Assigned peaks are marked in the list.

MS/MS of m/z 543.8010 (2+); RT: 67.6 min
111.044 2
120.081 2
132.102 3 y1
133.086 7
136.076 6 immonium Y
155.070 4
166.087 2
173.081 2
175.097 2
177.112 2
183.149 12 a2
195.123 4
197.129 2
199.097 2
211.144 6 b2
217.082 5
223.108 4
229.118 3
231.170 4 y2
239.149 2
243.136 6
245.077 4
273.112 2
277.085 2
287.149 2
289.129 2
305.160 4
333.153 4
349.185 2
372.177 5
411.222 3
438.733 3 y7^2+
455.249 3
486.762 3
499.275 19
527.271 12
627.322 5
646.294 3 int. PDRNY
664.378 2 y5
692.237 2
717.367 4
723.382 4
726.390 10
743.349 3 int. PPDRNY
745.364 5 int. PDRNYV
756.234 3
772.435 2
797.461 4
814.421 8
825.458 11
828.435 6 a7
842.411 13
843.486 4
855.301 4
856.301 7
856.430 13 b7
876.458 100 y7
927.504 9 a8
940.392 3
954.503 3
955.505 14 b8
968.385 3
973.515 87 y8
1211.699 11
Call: LPPDRNYVL, 0.99
Mods: none | Elemental formula: C50H79N13O14 | Calculated mass: 1085.5869 Da | Explained intensity: 56% | From protein: 2-acylglycerol O-acyltransferase 3 (MOGAT3, Q86VF5) | Protein positions: 103-111 | Order not fixed by the main ion series: P3-D4, R5-Y7

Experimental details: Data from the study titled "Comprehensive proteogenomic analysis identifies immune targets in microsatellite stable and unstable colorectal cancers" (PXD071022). The sample material stems from Homo sapiens. Sample details: material: primary tumor tissue (rectum); clinical group: rectum adenocarcinoma; extract: HLA class I peptides (W6/32 immunoprecipitation). The workflow contained no protease digestion step. For these measurements the instrument was Orbitrap Ascend.